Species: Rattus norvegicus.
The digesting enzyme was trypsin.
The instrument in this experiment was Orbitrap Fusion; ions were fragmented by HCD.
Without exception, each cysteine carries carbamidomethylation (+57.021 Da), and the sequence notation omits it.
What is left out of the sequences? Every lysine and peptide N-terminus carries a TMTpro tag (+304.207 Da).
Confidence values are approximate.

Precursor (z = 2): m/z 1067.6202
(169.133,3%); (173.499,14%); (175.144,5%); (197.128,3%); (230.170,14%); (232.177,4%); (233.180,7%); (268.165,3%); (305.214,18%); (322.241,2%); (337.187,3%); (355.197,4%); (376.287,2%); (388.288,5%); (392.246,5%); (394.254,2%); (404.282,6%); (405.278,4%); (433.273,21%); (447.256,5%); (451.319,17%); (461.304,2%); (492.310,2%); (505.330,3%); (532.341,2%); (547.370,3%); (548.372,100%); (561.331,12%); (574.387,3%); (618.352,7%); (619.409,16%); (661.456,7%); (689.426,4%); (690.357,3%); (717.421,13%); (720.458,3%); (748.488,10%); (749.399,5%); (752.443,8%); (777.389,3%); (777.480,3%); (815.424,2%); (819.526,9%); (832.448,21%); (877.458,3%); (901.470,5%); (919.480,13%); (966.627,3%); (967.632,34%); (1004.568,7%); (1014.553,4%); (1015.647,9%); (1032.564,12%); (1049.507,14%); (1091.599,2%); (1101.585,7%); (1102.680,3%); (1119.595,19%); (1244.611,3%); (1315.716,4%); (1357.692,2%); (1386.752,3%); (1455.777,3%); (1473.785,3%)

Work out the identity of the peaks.
y1: 451.319
y2: 548.372
y3: 661.456
y4: 748.488
y5: 819.526
y7: 1015.647
y8: 1102.680
b1: 433.273
b2: 561.331
b3: 618.352
b4: 717.421
b5: 832.448
b6: 919.480
b7: 1032.564
b8: 1119.595
b10: 1315.716
b11: 1386.752
b12: 1473.785
b5-NH3: 815.424
b6-H2O: 901.470
b7-H2O: 1014.553
b8-H2O: 1101.585
b12-H2O: 1455.777
a1: 405.278
a4: 689.426
a7: 1004.568
a8: 1091.599
PV-CO internal: 169.133
PV internal: 197.128
PVA internal: 268.165
SPVA internal: 355.197
whole tag: 305.214

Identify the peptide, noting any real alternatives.
QQGVDSLSPVASLPK
Chance of being right: 0.99

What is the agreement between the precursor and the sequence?
Compared with the calculated m/z (1067.6218), the error amounts to -1.5 ppm.

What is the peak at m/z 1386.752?
Identity of m/z 1386.752: b11 - the first 11 residues (QQGVDSLSPVA), charge 1+.

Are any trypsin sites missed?
Missed cleavages: none.